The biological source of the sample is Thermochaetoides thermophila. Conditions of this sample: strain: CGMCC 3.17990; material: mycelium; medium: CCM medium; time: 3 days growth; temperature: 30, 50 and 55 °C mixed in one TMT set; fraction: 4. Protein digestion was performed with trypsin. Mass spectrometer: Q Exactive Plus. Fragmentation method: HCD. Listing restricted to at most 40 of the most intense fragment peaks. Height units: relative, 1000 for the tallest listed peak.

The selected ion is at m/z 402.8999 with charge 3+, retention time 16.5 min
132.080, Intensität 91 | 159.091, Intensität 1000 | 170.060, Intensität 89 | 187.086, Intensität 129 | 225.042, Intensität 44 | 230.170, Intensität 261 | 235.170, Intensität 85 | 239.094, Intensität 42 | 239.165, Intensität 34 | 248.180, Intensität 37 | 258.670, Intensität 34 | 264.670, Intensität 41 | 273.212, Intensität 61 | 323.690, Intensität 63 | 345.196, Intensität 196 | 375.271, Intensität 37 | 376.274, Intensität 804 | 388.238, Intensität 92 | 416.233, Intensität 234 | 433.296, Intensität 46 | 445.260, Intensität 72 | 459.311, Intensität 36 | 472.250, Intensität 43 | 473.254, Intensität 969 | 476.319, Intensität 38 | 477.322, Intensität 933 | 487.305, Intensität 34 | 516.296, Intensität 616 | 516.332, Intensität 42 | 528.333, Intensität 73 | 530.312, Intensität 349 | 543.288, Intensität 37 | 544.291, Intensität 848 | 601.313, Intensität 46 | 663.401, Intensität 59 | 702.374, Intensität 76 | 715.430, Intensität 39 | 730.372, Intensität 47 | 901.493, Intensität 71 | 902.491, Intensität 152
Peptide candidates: {"(+229.16)-DAGAWTK(+229.16)": "99%"}
PTMs: a TMT 6/10/11-plex tag on the N-terminus and a TMT 6/10/11-plex tag on K7; Formula: C49[13C]8H89N11[15N]2O15; Calculated monoisotopic mass: 1205.6810 Da; Error: -2.6 ppm; Matched intensity: 79%; Organism: Chaetomium thermophilum; Measured neutral mass: 1205.678 Da
Peak assignments:
W immonium: 159.091
cleaved tag: 230.170
y2^2: 239.165
y3-NH3^2: 323.690
b1: 345.196
y1: 376.274
a2: 388.238
b2: 416.233
a3: 445.260
y2-H2O: 459.311
b3: 473.254
y2: 477.322
a4: 516.296
b4: 544.291
y3: 663.401
a5: 702.374
b5: 730.372